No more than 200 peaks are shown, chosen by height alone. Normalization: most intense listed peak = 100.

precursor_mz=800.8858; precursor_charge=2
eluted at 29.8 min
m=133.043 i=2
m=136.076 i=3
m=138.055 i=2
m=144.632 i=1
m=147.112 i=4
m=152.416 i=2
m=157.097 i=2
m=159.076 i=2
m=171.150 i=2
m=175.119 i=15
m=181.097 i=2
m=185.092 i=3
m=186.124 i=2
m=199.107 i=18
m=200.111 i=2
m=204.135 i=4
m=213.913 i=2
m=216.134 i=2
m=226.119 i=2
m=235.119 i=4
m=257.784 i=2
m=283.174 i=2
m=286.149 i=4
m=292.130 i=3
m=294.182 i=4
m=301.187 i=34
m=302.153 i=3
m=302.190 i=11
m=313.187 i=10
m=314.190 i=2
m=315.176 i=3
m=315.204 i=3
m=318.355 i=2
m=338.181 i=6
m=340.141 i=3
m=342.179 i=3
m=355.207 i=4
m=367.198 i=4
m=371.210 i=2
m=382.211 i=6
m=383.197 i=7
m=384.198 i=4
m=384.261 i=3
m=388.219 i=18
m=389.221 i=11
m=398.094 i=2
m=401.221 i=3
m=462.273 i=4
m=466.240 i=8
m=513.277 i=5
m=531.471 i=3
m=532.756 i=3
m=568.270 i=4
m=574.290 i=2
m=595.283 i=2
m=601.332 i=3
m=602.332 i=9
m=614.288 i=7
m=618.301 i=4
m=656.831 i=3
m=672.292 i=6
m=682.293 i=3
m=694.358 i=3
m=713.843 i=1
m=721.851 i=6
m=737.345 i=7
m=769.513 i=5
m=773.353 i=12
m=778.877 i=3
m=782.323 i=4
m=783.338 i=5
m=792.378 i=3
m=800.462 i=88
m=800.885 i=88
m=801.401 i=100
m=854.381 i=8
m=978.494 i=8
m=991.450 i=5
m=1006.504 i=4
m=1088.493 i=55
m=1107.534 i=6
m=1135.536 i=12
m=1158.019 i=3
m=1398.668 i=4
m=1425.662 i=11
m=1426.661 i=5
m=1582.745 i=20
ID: ASPTRPHC[+57.0215]VEYQR (99%)
Modified residues: carbamidomethylation on C8
Theoretical neutral mass: 1599.7576 Da
Precursor mass error: -0.4 ppm
Share of listed intensity explained: 34%
Cleavages seen: 8 of 12
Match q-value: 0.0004
Stretches of unproven order: A1-S2, P3-R5, Y11-Q12
Identified fragments:
m/z 133.043: imm. C(cam)
m/z 136.076: imm. Y
m/z 159.076: b2
m/z 175.119: y1
m/z 286.149: y2-NH3
m/z 355.207: internal PTR
m/z 466.240: y3
m/z 513.277: b5
m/z 568.270: b10++
m/z 595.283: y4
m/z 614.288: y9-NH3++
m/z 694.358: y5
m/z 721.851: y11++
m/z 792.378: precursor-NH3++
m/z 800.885: precursor++
m/z 854.381: y6
m/z 991.450: y7
m/z 1088.493: y8
m/z 1107.534: a10
m/z 1135.536: b10
m/z 1425.662: y11-NH3
m/z 1426.661: y11-NH3 isotope

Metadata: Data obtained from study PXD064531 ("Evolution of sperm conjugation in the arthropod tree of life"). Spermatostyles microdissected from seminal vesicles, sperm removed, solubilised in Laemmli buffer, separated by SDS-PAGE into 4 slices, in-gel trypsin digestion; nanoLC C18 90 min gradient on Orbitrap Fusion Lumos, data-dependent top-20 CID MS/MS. Recorded for this sample: organism: Cuerna striata; material: spermatostyles (pooled from several males); extract: SDS-PAGE gel slice, in-gel tryptic digest; fraction: gel slice 3. Enzymatic digestion was performed using trypsin. Spectrometer: Orbitrap Fusion Lumos.